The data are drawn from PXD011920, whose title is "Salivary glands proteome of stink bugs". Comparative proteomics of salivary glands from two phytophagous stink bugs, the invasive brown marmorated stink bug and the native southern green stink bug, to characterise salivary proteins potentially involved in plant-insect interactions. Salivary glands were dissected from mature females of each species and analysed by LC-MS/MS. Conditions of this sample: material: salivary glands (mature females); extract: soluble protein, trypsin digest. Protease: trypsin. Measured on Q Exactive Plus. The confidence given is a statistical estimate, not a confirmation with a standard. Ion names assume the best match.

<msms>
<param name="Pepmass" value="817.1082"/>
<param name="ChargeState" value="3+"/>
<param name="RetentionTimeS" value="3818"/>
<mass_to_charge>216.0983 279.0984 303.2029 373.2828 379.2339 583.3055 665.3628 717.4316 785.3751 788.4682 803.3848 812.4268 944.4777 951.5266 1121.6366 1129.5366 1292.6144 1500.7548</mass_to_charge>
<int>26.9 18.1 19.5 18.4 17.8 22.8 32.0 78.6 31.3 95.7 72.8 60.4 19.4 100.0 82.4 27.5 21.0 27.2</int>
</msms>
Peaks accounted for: 373.2828 -> y3; 717.4316 -> y6; 788.4682 -> y7; 951.5266 -> y8; 1121.6366 -> y10; 803.3848 -> b8; 785.3751 -> b8-H2O; 216.0983 -> int. SQ; 583.3055 -> int. PVVTEG
Peptide: SVSQSSQVPVVTEGLYAAC(+57.02)LLLK
ID confidence: very likely
Theoretical neutral mass: 2448.2934 Da; Precursor error: +3.8 ppm; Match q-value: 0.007; Order taken from the database: S1-V8, P9-E13, G14-L15, A18-L20, L21-K23
Probably mixed in: AAAAVGQSGLMSLYDAMFAQYGVK (3+), giving 303.2029 -> y3; 665.3628 -> y6; 812.4268 -> y7; 1129.5366 -> y10